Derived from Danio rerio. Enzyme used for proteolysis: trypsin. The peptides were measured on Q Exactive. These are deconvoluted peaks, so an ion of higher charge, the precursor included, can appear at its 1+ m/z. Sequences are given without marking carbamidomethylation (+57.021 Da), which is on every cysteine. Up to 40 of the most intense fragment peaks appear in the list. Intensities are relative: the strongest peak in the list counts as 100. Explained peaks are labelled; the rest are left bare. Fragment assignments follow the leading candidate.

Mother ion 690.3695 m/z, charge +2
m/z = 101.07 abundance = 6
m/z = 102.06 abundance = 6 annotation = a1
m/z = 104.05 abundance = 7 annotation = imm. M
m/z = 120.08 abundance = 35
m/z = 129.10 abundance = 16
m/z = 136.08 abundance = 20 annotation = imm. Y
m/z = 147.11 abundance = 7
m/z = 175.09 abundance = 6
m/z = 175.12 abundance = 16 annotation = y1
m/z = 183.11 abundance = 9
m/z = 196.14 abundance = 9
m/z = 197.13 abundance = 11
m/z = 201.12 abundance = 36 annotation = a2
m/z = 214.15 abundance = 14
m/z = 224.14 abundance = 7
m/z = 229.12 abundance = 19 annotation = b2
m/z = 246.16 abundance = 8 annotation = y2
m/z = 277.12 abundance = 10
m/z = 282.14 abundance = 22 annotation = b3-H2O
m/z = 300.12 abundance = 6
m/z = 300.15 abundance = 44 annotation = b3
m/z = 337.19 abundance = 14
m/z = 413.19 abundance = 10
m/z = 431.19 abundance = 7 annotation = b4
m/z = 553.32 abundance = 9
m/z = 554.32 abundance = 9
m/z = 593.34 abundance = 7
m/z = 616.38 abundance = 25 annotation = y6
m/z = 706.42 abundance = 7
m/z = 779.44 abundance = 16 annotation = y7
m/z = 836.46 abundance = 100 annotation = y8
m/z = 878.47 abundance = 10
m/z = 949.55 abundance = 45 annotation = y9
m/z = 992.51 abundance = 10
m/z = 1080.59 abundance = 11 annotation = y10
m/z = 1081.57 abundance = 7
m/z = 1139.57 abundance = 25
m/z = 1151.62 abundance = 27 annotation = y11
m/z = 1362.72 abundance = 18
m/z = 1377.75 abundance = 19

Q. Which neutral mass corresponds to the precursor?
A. The value is 1378.724 Da, the product of (m/z − 1.00728) and 2.

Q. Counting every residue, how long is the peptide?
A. Number of residues: 13.

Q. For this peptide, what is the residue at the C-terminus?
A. Arginine [R].

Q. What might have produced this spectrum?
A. EVAMLGYGSLIAR [confident, 99%]